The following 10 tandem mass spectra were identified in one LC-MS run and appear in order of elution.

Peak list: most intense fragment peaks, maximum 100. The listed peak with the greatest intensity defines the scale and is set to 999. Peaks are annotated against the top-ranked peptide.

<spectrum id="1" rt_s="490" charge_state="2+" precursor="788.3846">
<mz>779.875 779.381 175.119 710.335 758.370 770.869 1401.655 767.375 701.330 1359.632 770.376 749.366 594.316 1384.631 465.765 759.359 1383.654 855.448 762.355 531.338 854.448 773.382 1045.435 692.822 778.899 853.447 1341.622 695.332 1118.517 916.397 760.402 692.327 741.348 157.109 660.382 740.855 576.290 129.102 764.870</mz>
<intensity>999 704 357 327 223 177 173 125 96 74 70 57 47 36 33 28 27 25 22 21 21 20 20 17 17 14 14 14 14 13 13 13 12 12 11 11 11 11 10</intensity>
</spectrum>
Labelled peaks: {"157.109": "y1-H2O", "175.119": "y1", "465.765": "y7 2+", "531.338": "y4", "594.316": "y9 2+", "660.382": "y5", "692.327": "b11-H2O 2+", "692.822": "b11-NH3 2+", "701.330": "b11 2+", "779.381": "precursor-H2O 2+", "779.875": "precursor-NH3 2+", "916.397": "b7", "1045.435": "b8", "1383.654": "b11-H2O", "1384.631": "b11-NH3", "1401.655": "b11"}
Call: QMEQENRESLRR [very likely, 90%]
Mass error: -2.3 ppm
Matched intensity: 66%

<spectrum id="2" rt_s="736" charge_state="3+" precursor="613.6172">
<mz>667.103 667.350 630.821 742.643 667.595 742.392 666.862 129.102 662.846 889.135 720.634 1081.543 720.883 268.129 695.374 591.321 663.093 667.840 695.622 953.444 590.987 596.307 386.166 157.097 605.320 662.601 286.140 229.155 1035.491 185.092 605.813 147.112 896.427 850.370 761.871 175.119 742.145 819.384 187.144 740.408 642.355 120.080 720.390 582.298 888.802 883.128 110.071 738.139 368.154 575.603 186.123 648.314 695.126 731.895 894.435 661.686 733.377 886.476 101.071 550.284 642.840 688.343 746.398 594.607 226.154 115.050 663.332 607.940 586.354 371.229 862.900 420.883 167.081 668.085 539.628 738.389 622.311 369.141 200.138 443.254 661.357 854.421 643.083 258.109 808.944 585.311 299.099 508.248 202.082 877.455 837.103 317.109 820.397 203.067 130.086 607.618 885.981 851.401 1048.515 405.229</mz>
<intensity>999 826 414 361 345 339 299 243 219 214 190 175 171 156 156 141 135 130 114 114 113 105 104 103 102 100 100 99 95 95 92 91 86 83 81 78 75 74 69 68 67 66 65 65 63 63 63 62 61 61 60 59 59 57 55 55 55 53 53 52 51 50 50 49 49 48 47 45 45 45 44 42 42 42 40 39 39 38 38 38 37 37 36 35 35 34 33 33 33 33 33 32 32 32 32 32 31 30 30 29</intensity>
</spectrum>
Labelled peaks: {"115.050": "b2", "120.080": "imm(F)", "175.119": "y1", "202.082": "b3", "299.099": "b4-H2O", "317.109": "b4", "405.229": "y3", "575.603": "y15 3+", "582.298": "y10 2+", "594.607": "y16 3+", "607.618": "precursor-H2O 3+", "607.940": "precursor-NH3 3+", "622.311": "y11-NH3 2+", "630.821": "y11 2+", "648.314": "y5", "688.343": "y12 2+", "761.871": "y13 2+", "819.384": "y14 2+", "850.370": "y7", "862.900": "y15 2+", "1035.491": "y9"}
Call: GGSDFDPKGKSDNEVMR [very likely, 90%]
Mass error: +1.8 ppm
Matched intensity: 15%

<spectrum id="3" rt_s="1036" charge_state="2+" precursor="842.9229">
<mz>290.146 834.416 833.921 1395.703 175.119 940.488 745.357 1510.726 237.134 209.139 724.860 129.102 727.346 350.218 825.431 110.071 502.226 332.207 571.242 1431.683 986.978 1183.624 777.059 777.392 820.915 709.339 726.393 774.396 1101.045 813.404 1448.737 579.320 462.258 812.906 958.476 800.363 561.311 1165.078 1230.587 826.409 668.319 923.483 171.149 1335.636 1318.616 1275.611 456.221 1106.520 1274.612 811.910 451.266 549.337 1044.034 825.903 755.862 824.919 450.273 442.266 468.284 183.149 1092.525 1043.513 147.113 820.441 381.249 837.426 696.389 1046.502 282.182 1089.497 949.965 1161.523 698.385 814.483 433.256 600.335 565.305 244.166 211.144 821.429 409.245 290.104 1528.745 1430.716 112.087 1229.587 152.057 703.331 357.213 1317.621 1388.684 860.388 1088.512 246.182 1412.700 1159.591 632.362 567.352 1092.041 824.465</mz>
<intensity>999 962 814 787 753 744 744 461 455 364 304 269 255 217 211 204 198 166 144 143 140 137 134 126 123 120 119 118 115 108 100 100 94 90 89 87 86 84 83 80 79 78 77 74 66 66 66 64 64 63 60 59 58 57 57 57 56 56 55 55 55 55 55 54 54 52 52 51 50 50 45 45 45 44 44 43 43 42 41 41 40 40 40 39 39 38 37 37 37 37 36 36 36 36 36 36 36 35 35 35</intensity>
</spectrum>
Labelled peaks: {"110.071": "imm(H)", "112.087": "imm(R-NH3)", "175.119": "y1", "209.139": "a2", "237.134": "b2", "290.146": "y2", "332.207": "b3-H2O", "350.218": "b3", "433.256": "b4-H2O", "442.266": "internal-VITQ", "451.266": "b4", "456.221": "internal-DSRP", "502.226": "y4", "561.311": "b5-H2O", "579.320": "b5", "668.319": "y11 2+", "724.860": "y12 2+", "726.393": "b6", "727.346": "y6-H2O", "745.357": "y6", "755.862": "b13 2+", "774.396": "y13 2+", "833.921": "precursor-H2O 2+", "834.416": "precursor-NH3 2+", "860.388": "y7", "940.488": "b8", "1088.512": "y9-H2O", "1089.497": "y9-NH3", "1106.520": "y9", "1183.624": "b10", "1317.621": "y11-H2O", "1335.636": "y11", "1395.703": "b12", "1431.683": "y12-NH3", "1510.726": "b13"}
Call: HVITQFVDSRPDDR [near certain, 99%]
Mass error: -1.0 ppm
Matched intensity: 69%

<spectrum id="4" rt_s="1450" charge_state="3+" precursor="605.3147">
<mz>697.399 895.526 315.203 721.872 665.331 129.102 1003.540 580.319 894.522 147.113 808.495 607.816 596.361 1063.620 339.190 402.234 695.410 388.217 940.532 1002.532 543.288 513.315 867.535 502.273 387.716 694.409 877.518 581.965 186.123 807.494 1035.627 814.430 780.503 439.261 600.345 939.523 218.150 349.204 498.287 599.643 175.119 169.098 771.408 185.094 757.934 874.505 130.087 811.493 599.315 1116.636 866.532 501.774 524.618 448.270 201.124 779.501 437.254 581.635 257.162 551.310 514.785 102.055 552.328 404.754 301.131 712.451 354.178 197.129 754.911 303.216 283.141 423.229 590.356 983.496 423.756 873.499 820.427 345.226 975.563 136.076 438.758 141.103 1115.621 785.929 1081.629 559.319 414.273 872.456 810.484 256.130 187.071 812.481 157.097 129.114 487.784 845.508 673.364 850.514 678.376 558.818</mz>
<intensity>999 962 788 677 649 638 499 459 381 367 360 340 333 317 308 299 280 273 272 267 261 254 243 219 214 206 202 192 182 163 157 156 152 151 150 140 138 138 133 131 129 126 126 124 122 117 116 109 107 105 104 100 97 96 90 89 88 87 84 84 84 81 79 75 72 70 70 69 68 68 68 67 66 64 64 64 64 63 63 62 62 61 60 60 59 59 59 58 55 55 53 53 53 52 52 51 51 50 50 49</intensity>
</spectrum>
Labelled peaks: {"102.055": "imm(E)", "129.114": "imm(R)", "175.119": "y1", "187.071": "b2", "345.226": "y3", "354.178": "b4-H2O", "514.785": "y9 2+", "543.288": "y14 3+", "581.635": "y15 3+", "599.315": "precursor-H2O 3+", "599.643": "precursor-NH3 3+", "607.816": "y10 2+", "665.331": "y11 2+", "721.872": "y12 2+", "771.408": "y7", "785.929": "y13 2+", "814.430": "y14 2+"}
Call: ADGKIDWTRPAEEIGR [near certain, 99%]
Mass error: +5.7 ppm
Matched intensity: 18%
Probable co-eluting peptide: APRPSAPPVELPSPAVAR/3 at m/z 604.68, with b2 169.098, y5 513.315, b6 580.319, y6 600.345, y7 697.399, y8 810.484, b9 873.499, y9 939.523, b10 1002.532, b11 1115.621

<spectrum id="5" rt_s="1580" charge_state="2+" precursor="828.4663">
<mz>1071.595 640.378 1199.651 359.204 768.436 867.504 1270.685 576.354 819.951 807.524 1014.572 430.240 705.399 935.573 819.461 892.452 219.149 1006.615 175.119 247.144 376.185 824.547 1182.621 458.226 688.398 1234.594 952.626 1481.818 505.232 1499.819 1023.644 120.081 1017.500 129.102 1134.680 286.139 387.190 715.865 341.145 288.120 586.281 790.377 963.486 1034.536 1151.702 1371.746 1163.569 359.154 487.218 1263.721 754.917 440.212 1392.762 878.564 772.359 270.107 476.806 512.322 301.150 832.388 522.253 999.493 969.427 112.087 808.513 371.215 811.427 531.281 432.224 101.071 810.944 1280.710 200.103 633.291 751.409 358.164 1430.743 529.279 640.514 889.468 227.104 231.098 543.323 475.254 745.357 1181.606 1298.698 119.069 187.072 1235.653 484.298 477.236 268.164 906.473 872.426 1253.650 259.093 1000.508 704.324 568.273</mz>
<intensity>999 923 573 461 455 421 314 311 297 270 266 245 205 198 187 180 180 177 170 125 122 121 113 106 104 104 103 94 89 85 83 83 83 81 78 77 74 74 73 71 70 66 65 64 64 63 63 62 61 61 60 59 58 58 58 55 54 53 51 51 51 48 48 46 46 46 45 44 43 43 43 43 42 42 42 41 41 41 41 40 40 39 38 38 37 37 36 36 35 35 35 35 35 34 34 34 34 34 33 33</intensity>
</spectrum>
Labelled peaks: {"101.071": "imm(Q)", "112.087": "imm(R-NH3)", "120.081": "imm(F)", "175.119": "y1", "200.103": "internal-AGA", "219.149": "a2", "247.144": "b2", "358.164": "internal-VEE", "371.215": "y3-NH3", "376.185": "b3", "476.806": "y9 2+", "477.236": "a4", "484.298": "y4-NH3", "487.218": "b4-H2O", "505.232": "b4", "512.322": "y10 2+", "576.354": "y11 2+", "633.291": "b5", "704.324": "b6", "705.399": "y13 2+", "807.524": "y7-NH3", "819.461": "precursor-H2O 2+", "819.951": "precursor-NH3 2+", "824.547": "y7", "832.388": "b8", "878.564": "y8-NH3", "935.573": "y9-NH3", "1006.615": "y10-NH3", "1023.644": "y10", "1134.680": "y11-NH3", "1151.702": "y11", "1263.721": "y12-NH3", "1392.762": "y13-NH3", "1481.818": "b14"}
Call: FVEEQAGAPILLGRR [near certain, 99%]
Mass error: +1.5 ppm
Matched intensity: 31%
Probable co-eluting peptide: VGETAQGFVQPLAPSR/2 at m/z 828.93, with b3 286.139, y3 359.204, b4 387.190, y4 430.240, b5 458.226, y5 543.323, b6 586.281, y6 640.378, y7 768.436, b8 790.377, y8 867.504, y9 1014.572, b10 1017.500, y10 1071.595, y11 1199.651, y12 1270.685, y13 1371.746

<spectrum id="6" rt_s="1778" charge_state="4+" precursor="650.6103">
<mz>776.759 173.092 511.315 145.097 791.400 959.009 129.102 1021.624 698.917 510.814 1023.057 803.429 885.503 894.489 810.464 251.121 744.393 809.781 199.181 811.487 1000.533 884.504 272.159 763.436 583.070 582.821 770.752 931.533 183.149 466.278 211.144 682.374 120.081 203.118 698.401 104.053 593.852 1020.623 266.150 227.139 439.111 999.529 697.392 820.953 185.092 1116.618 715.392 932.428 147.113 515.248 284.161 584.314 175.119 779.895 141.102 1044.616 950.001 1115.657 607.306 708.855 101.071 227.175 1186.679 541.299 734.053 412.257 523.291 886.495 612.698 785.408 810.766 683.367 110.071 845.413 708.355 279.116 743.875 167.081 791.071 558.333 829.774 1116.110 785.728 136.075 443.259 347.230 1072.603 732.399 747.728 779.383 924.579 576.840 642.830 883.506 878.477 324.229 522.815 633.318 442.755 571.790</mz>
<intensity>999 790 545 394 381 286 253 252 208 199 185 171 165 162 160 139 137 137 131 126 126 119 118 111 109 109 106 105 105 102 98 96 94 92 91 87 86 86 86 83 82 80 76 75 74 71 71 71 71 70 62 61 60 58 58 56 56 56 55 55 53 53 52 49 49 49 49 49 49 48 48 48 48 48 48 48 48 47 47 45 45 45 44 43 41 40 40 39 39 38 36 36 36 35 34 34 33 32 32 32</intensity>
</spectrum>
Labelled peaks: {"120.081": "imm(F)", "129.102": "y1-H2O", "145.097": "a2", "147.113": "y1", "167.081": "internal-PS-H2O", "173.092": "b2", "183.149": "internal-PL-CO", "185.092": "internal-PS", "211.144": "internal-PL", "266.150": "internal-VPS-H2O", "272.159": "b3", "284.161": "internal-VPS", "347.230": "y3", "412.257": "internal-PSVK", "522.815": "y9 2+", "541.299": "internal-PSVKE", "558.333": "y10 2+", "582.821": "y21 4+", "583.070": "y21 4+ 13C", "593.852": "y11 2+", "682.374": "y18 3+", "698.917": "y13 2+", "715.392": "y19 3+", "732.399": "y6", "763.436": "y14 2+", "776.759": "y21 3+", "803.429": "y7", "809.781": "y22 3+", "820.953": "y15 2+", "894.489": "y16 2+", "931.533": "y8", "950.001": "y17-H2O 2+", "959.009": "y17 2+", "1023.057": "y18 2+", "1044.616": "y9", "1072.603": "y19 2+", "1115.657": "y10", "1116.110": "y20 2+", "1116.618": "y20 2+ 13C", "1186.679": "y11"}
Call: TAVPSVKEFDEPLAALKANRDLSK [near certain, 99%]
Mass error: +4.0 ppm
Matched intensity: 53%

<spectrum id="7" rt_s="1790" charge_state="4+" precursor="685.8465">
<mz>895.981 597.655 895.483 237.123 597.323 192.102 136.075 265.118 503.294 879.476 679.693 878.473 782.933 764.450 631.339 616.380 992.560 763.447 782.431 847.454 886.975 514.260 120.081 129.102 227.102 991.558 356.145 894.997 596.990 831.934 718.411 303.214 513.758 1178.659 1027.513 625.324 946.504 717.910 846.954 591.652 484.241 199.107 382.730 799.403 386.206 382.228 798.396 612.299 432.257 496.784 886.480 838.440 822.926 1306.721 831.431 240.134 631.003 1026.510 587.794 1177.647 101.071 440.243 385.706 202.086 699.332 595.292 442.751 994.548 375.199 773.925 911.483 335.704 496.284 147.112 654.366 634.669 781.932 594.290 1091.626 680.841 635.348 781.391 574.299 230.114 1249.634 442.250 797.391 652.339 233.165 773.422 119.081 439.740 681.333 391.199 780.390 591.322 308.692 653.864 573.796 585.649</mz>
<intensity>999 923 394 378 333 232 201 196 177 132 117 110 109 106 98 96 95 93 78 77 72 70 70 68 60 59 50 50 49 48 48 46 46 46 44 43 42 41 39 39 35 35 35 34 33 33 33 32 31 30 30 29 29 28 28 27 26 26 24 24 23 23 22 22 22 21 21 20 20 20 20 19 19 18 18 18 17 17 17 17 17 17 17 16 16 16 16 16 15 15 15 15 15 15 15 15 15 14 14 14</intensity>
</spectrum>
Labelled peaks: {"101.071": "imm(Q)", "120.081": "imm(F)", "129.102": "y1-H2O", "136.075": "imm(Y)", "147.112": "y1", "230.114": "b2", "303.214": "y2", "574.299": "b10 2+", "625.324": "y11 2+", "652.339": "y5", "680.841": "y12-NH3 2+", "681.333": "precursor-H2O 4+", "780.390": "y20 3+", "797.391": "y14 2+", "1249.634": "y11"}
Call: TQTAEKDFILTDQPSAVGWYADRK [very likely, 90%]
Mass error: +2.4 ppm
Matched intensity: 8%
Probable co-eluting peptide: YTPEEKQSVLDFIAERK/3 at m/z 685.03, with b2 265.118, y3 432.257, y4 503.294, y5 616.380, y6 763.447, y7 878.473, y8 991.558

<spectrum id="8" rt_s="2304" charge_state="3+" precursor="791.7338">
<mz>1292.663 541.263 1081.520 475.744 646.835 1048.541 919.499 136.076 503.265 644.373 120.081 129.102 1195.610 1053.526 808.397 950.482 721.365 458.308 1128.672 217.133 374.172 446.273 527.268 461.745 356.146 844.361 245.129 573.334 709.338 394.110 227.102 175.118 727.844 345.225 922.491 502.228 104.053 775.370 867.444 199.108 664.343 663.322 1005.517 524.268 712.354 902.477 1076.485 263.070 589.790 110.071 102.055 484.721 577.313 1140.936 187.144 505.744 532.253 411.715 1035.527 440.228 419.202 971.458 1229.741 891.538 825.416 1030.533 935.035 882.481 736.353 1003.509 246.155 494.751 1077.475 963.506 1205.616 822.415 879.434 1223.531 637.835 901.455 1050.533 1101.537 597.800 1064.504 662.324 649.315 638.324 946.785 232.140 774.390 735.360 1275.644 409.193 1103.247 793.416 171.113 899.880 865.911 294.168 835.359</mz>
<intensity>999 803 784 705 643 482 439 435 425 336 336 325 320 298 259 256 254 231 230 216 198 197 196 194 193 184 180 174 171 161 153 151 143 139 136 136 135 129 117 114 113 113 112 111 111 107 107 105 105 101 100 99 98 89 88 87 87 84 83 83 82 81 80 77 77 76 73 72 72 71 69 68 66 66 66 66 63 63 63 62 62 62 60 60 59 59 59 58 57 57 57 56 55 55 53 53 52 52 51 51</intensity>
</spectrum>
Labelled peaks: {"102.055": "imm(E)", "104.053": "imm(M)", "110.071": "imm(H)", "120.081": "imm(F)", "171.113": "internal-LG", "175.118": "y1", "217.133": "internal-PF-CO", "245.129": "internal-PF", "246.155": "y2", "294.168": "b2", "345.225": "y3", "374.172": "internal-PFE", "409.193": "b3", "411.715": "b7 2+", "440.228": "b8 2+", "458.308": "y4", "475.744": "b9 2+", "502.228": "internal-PFEQ", "532.253": "b10-H2O 2+", "541.263": "b10 2+", "573.334": "y5", "589.790": "b11 2+", "637.835": "y11-H2O 2+", "638.324": "y11-NH3 2+", "644.373": "y6", "646.835": "y11 2+", "663.322": "b12 2+", "709.338": "b6", "712.354": "y12 2+", "727.844": "b13 2+", "822.415": "b7", "879.434": "b8", "902.477": "y8-NH3", "919.499": "y8", "922.491": "a9", "950.482": "b9", "1030.533": "y9-H2O", "1048.541": "y9", "1053.526": "a10", "1081.520": "b10", "1195.610": "y10", "1275.644": "y11-NH3", "1292.663": "y11"}
Call: HRDKGDLGAMPFEQFADLVAR [near certain, 99%]
Mass error: +4.2 ppm
Matched intensity: 60%

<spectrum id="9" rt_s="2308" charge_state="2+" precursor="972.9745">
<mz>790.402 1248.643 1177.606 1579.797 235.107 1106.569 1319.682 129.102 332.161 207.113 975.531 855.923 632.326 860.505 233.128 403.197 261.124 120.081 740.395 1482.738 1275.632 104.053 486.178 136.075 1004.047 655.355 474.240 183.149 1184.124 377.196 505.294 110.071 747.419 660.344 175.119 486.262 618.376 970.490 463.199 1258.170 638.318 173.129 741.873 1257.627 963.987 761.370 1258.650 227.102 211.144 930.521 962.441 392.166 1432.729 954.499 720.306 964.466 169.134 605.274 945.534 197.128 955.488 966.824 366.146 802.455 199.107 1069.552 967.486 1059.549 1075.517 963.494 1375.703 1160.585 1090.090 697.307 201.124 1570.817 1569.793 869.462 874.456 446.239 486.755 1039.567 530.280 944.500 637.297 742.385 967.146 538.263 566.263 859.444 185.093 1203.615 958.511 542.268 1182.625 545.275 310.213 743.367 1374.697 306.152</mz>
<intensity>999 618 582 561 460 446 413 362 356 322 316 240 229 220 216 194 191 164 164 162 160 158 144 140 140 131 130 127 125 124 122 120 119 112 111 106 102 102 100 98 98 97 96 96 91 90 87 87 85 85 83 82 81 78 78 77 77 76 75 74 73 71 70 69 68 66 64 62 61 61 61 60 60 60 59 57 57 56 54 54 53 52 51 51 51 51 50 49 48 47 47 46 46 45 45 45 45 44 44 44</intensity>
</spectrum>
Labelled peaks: {"104.053": "imm(M)", "136.075": "imm(Y)", "175.119": "y1", "207.113": "a2", "233.128": "internal-PY-CO", "235.107": "b2", "261.124": "internal-PY", "332.161": "internal-PYA", "366.146": "b3", "377.196": "y3", "392.166": "internal-YMP", "403.197": "internal-PYAA", "463.199": "b4", "505.294": "y4", "545.275": "y9-NH3 2+", "605.274": "internal-PYAAAM", "618.376": "y5", "660.344": "y12 2+", "697.307": "b6", "741.873": "y13 2+", "747.419": "y6", "790.402": "y14 2+", "855.923": "y15 2+", "860.505": "y7", "958.511": "y8-NH3", "964.466": "precursor-NH3 2+", "975.531": "y8", "1106.569": "y9", "1160.585": "y10-NH3", "1177.606": "y10", "1248.643": "y11", "1319.682": "y12", "1482.738": "y13", "1579.797": "y14"}
Call: AYMPYAAAMDIEIKAMR [near certain, 99%]
Mass error: +1.9 ppm
Matched intensity: 59%
Probable co-eluting peptide: SLIGRGAFQETDVFGM(ox)TAPIVKHSYLVTDPEELPR/4 at m/z 973.26, with b2 201.124, y6 740.395, b8 802.455, b9 930.521, b12 1275.632, b13 1374.697

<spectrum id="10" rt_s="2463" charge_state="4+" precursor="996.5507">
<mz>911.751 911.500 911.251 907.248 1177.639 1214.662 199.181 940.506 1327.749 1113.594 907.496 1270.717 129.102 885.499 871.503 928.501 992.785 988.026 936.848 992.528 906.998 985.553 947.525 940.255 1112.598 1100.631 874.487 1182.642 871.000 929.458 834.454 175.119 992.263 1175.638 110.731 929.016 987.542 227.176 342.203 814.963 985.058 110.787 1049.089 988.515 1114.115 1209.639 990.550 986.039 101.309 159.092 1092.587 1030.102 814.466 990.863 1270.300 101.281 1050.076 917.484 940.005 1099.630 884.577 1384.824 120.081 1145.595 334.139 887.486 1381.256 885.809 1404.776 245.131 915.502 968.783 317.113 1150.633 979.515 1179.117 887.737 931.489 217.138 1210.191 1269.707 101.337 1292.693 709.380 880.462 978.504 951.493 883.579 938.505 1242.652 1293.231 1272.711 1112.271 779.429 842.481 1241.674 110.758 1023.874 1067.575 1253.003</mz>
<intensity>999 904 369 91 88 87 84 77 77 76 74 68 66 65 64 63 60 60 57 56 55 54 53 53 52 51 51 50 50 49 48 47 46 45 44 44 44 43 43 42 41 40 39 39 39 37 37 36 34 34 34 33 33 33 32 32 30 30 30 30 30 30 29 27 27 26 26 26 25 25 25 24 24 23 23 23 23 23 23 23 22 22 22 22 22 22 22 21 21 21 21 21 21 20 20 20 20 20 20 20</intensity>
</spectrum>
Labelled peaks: {"120.081": "imm(F)", "175.119": "y1", "199.181": "a2", "227.176": "b2", "342.203": "b3", "814.466": "y14 2+", "814.963": "y14 2+ 13C", "871.000": "y15 2+", "871.503": "y15 2+ 13C", "885.499": "y7-NH3", "911.251": "y31 4+", "911.500": "y31 4+ 13C", "911.751": "y31 4+ 13C2", "915.502": "b8", "936.848": "y24 3+", "940.005": "y32 4+", "940.255": "y32 4+ 13C", "940.506": "y32 4+ 13C2", "985.058": "y17 2+", "985.553": "y17 2+ 13C", "1049.089": "y18 2+", "1112.271": "y28 3+", "1112.598": "y9-H2O", "1113.594": "y9-NH3", "1175.638": "b10", "1177.639": "y20 2+", "1214.662": "y31 3+", "1241.674": "y21 2+", "1253.003": "y32 3+", "1272.711": "b11", "1404.776": "y24 2+"}
Call: LLDPPLHEFLPQTKEQQLDLAQKIGMPVEVIMRR [very likely, 90%]
Mass error: +5.0 ppm
Matched intensity: 59%

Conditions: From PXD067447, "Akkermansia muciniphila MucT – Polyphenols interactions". Sample origin: Akkermansia muciniphila ATCC BAA-835. Experimental condition: strain: MucT (ATCC BAA-835); material: cells; medium: basal medium; treatment: vehicle control; time: 21 h. The digest was prepared with trypsin. The fragmentation method was HCD, and the measurements were made on Orbitrap Exploris 480.